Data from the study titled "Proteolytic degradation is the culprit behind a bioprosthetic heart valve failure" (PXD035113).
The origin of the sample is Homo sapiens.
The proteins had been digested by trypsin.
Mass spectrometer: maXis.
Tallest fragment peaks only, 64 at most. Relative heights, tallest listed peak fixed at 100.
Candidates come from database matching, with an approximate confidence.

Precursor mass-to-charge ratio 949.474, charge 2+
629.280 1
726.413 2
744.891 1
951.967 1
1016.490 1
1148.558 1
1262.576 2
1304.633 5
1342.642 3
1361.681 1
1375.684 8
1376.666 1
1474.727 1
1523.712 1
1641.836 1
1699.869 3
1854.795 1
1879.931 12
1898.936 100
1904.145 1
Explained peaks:
y12 1342.642
b6 726.413
b12 1376.666
b13 +F 1523.712
Match: [+57.0215]-EQLKAVMDDFAAFVEK
Confidence in the match: outside chance, 25%
Alternatives: EQLK[+57.0215]AVMDDFAAFVEK - outside chance, 10%; E[+57.0215]QLKAVMDDFAAFVEK - outside chance, 5%; something else - uncertain, 60%